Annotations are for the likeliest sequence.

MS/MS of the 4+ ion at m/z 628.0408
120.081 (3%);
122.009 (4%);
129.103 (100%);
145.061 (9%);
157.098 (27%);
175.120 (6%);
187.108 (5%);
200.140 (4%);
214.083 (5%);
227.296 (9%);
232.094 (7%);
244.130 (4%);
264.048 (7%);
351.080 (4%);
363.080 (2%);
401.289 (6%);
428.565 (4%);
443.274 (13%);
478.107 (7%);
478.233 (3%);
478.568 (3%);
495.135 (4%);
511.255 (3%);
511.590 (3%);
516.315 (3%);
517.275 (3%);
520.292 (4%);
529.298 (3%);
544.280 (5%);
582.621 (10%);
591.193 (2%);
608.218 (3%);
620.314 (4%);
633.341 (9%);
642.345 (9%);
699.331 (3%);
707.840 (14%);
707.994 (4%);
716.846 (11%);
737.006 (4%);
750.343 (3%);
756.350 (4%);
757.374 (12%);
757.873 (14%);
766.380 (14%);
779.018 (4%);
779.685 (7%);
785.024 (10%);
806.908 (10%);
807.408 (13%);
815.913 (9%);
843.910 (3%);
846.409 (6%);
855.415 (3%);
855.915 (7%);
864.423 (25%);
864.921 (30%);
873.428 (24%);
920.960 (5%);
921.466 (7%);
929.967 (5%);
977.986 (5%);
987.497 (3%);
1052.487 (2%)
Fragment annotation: 129.10: a2 | 145.06: internal-SG | 157.10: b2 | 175.12: y1 | 187.11: internal-VS | 214.08: internal-SGS-H2O | 232.09: internal-SGS | 244.13: b3 | 264.05: internal-C(mmts)N | 351.08: internal-SC(mmts)N | 401.29: y3 | 428.57: y11+++ | 443.27: y7++ | 478.23: y12+++ | 478.57: y12+++ isotope | 511.26: y13+++ | 511.59: y13+++ isotope | 516.32: y4 | 520.29: y9-H2O++ | 529.30: y9++ | 544.28: y14+++ | 582.62: y15+++ | 620.31: y16+++ | 633.34: y11-H2O++ | 642.35: y11++ | 707.84: y12-H2O++ | 707.99: y18+++ | 716.85: y12++ | 737.01: y19+++ | 757.37: y13-H2O++ | 757.87: y13-NH3++ | 766.38: y13++ | 779.02: b22+++ | 785.02: y21+++ | 806.91: y14-H2O++ | 807.41: y14-NH3++ | 815.91: y14++ | 864.42: y15-H2O++ | 864.92: y15-NH3++ | 873.43: y15++ | 920.96: y16-H2O++ | 921.47: y16-H2O++ isotope | 929.97: y16++ | 977.99: y17-H2O++ | 1052.49: y18-H2O++
Sequence: GVSGSC(mmts)NIDVVC(mmts)PEGDGRRDIIR
Chance of being right: 99%
Calculated mass: 2508.1342 Da
Precursor mass error: -0.0 ppm
Share of listed intensity explained: 86%
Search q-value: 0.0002
Organism: Achromobacter lyticus
Observed mass: 2508.134 Da
Residues whose order the peaks leave open: G1-V2, C6-N7, P13-E14, G15-D16, G17-R19

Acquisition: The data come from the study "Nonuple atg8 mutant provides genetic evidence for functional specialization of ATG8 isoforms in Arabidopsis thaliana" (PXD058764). The biological material was derived from Arabidopsis thaliana. Recorded for this sample: strain: Col-0; material: seedlings, 7-day-old; extract: streptavidin pull-down of biotinylated proteins, on-bead trypsin digest. The protease used was trypsin. Acquisition: HCD on Orbitrap Exploris 480.